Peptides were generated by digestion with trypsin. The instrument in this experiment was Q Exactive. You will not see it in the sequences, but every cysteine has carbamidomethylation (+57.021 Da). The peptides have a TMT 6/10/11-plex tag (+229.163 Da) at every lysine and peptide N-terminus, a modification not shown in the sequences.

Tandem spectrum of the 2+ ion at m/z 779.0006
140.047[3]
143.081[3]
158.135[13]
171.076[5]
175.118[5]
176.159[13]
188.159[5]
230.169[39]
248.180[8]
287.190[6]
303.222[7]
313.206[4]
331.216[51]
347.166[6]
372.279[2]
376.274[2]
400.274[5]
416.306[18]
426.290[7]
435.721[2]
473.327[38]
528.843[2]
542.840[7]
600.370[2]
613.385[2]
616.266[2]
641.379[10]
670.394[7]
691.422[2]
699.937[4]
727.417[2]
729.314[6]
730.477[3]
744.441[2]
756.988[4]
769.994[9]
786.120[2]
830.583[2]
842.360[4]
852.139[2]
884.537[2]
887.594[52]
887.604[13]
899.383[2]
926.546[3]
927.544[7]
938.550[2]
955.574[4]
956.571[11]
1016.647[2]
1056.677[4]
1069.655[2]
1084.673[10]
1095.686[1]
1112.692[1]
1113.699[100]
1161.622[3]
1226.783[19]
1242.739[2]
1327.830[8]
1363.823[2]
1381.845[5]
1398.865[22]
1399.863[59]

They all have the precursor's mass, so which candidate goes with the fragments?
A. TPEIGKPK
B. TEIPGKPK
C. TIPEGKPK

C
For the b and y ions, the match counts are 10 for A, 10 for B and 12 for C.

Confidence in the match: 0.99
Ions assigned:
376.274	y1
473.327	y2
830.583	y3
887.604	y4
1016.647	y5
1113.699	y6
1226.783	y7
331.216	b1
670.394	b4
727.417	b5
1084.673	b6
542.840	b6²⁺
1095.686	y6-H2O
426.290	b2-H2O
303.222	a1
416.306	a2
1056.677	a6
769.994	parent-H2O²⁺
641.379	int PEGK
230.169	intact tag